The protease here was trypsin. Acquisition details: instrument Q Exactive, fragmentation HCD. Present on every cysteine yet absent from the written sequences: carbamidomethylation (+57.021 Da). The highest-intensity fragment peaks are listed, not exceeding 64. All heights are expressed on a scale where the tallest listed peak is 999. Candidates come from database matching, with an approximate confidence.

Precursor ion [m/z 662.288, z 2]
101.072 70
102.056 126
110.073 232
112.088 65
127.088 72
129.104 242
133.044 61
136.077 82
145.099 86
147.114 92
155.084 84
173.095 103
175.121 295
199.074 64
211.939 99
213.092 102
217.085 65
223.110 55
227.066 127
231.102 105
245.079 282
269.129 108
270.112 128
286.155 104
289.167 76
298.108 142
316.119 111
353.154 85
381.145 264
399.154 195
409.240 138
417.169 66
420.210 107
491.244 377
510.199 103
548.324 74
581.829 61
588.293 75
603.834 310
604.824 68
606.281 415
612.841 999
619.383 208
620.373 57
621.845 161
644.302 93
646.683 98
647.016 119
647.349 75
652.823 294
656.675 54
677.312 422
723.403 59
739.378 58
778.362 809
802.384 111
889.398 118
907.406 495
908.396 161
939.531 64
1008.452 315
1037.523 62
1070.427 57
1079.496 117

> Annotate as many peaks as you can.
m/z 175.121: y1 +R
m/z 289.167: y2 +N
m/z 420.210: y3 +M
m/z 491.244: y4 +A
m/z 606.281: y5 +D
m/z 677.312: y6 +A
m/z 778.362: y7 +T
m/z 907.406: y8 +E
m/z 1008.452: y9 +T
m/z 1079.496: y10 +A
m/z 245.079: b2 +ED
m/z 316.119: b3 +A
m/z 417.169: b4 +T
m/z 889.398: y8-18
m/z 227.066: b2-18
m/z 298.108: b3-18
m/z 399.154: b4-18
m/z 102.056: a1
m/z 217.085: a2
m/z 145.099: int. AT-28
m/z 155.084: int. AT-18
m/z 173.095: int. AT
m/z 213.092: int. TE-18
m/z 231.102: int. TE
m/z 112.088: imm(R-17)

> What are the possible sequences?
EDATETADAMNR [0.99]

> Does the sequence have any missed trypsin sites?
Missed sites: 0.

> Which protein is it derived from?
Myosin-9 (MYH9, P35579), residues 1901 to 1912.